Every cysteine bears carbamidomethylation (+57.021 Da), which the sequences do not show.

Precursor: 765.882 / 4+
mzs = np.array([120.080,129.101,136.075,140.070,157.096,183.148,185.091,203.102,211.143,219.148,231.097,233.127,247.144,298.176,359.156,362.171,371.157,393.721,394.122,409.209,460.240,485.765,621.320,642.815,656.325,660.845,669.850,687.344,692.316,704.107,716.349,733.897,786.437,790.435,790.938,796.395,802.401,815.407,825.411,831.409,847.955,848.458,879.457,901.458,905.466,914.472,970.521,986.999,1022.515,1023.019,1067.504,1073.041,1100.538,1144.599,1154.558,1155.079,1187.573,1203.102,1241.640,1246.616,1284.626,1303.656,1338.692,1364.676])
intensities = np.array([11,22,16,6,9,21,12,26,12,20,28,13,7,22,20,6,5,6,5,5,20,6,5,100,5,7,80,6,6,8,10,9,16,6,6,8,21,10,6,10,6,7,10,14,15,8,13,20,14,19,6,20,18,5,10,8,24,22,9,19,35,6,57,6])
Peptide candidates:
* TEQPLSPYTAYDDLKPPSSPSPTKPSEK (prob. 99%)
PTMs: none
Molecular formula: C136H210N32O48
Monoisotopic mass: 3059.4975 Da
Matched intensity: 64%
Cleavages seen: 16 of 27
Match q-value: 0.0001
Peak labels: y1-H2O at 129.101, immonium Y at 136.075, internal SP-CO at 157.096, internal PL-CO at 183.148, internal SP at 185.091, a2 at 203.102, internal PL at 211.143, b2 at 231.097, internal PLS at 298.176, b3 at 359.156, internal PYT at 362.171, y7^2 at 393.721, internal YDD at 394.122, y4 at 460.240, y9^2 at 485.765, y12^2 at 621.320, b6 at 656.325, y13-H2O^2 at 660.845, y13^2 at 669.850, y14^2 at 733.897, y7 at 786.437, y15^2 at 790.435, y15^2 13C at 790.938, y22^3 at 802.401, y23^3 at 831.409, y16^2 at 847.955, y16^2 13C at 848.458, y25^3 at 901.458, y17^2 at 905.466, y9 at 970.521, y18^2 at 986.999, y19^2 at 1022.515, y19^2 13C at 1023.019, y20^2 at 1073.041, y22^2 at 1203.102, y12 at 1241.640, y23^2 at 1246.616, y13 at 1338.692

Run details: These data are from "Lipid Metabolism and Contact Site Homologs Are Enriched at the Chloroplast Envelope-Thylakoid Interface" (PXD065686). Organism(s): Lathyrus oleraceus. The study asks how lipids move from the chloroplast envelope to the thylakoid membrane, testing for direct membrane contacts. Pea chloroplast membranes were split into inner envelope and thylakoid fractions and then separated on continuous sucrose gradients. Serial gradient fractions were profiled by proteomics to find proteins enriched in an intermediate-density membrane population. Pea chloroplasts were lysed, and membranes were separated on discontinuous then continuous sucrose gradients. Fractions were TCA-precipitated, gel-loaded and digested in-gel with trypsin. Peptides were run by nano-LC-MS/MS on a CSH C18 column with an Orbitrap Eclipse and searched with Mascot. Digest: trypsin. Note that the instrument was Orbitrap Eclipse.